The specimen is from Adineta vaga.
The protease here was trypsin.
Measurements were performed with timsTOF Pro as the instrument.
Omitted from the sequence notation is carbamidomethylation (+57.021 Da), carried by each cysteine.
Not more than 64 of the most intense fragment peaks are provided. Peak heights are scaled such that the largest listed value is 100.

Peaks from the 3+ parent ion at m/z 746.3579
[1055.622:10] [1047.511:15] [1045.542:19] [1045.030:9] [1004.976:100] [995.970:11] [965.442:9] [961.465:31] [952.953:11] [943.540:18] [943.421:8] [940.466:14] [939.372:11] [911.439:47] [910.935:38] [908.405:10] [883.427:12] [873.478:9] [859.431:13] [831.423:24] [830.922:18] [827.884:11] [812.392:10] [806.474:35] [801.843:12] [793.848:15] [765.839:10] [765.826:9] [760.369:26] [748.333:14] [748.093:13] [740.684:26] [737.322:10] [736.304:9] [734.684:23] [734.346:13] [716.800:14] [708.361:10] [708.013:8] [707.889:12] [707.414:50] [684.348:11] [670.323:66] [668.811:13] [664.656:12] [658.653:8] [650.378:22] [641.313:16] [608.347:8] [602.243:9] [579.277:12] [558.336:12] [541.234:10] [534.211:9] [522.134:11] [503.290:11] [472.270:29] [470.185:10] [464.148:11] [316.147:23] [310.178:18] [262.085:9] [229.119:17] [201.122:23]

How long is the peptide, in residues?
Length: 19 residues.

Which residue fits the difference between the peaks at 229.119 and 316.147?
Delta = 87.028; match: serine (S) (residue mass 87.032).

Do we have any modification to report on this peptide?
Negative.

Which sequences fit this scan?
* DLSTCDMDKVEHVVNAIYK (99%)

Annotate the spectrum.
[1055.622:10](unassigned) [1047.511:15](unassigned) [1045.542:19](unassigned) [1045.030:9](unassigned) [1004.976:100](y17++) [995.970:11](y17-H2O++) [965.442:9](unassigned) [961.465:31](y16++) [952.953:11](y16-NH3++) [943.540:18](y8) [943.421:8](unassigned) [940.466:14](unassigned) [939.372:11](unassigned) [911.439:47](y15++ isotope) [910.935:38](y15++) [908.405:10](unassigned) [883.427:12](unassigned) [873.478:9](unassigned) [859.431:13](unassigned) [831.423:24](y14++ isotope) [830.922:18](y14++) [827.884:11](unassigned) [812.392:10](unassigned) [806.474:35](y7) [801.843:12](unassigned) [793.848:15](unassigned) [765.839:10](unassigned) [765.826:9](b13++) [760.369:26](unassigned) [748.333:14](unassigned) [748.093:13](unassigned) [740.684:26](p-NH3+++) [737.322:10](unassigned) [736.304:9](unassigned) [734.684:23](unassigned) [734.346:13](unassigned) [716.800:14](unassigned) [708.361:10](unassigned) [708.013:8](y18+++) [707.889:12](y12++) [707.414:50](y6) [684.348:11](unassigned) [670.323:66](y17+++) [668.811:13](unassigned) [664.656:12](unassigned) [658.653:8](unassigned) [650.378:22](y11++) [641.313:16](y16+++) [608.347:8](y5) [602.243:9](unassigned) [579.277:12](unassigned) [558.336:12](unassigned) [541.234:10](unassigned) [534.211:9](unassigned) [522.134:11](int. CDMD) [503.290:11](unassigned) [472.270:29](y8++) [470.185:10](unassigned) [464.148:11](int. STCD) [316.147:23](b3) [310.178:18](y2) [262.085:9](int. TC) [229.119:17](b2) [201.122:23](a2)